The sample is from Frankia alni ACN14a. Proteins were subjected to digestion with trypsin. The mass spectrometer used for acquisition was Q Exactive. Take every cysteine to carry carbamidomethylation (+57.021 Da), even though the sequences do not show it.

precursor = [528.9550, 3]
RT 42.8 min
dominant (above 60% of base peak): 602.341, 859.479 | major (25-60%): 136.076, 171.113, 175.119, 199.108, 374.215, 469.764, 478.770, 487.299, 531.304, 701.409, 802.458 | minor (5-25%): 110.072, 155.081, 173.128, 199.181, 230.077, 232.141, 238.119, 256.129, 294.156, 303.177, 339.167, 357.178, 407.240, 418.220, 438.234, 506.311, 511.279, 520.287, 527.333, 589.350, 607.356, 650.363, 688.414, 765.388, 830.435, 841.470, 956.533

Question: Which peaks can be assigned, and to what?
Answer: 110.072 is imm. H, 136.076 is imm. Y, 175.119 is y1, 294.156 is b3, 303.177 is y2, 374.215 is y3, 407.240 is b4, 487.299 is y4, 506.311 is b5, 589.350 is b6-18, 607.356 is b6, 650.363 is y5, 688.414 is b7-18, 765.388 is y6, 802.458 is b8-18

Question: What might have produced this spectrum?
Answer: GVHIVTVNDYLAQR
Probability correct: 99%

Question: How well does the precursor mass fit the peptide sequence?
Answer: Calc. m/z 528.9546, error +0.7 ppm.

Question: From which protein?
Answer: Protein translocase subunit SecA (secA, Q0RR55), residues 123 to 136.

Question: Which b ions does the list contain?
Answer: b3, b4, b5 and b6.

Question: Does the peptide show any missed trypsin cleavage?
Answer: No, none.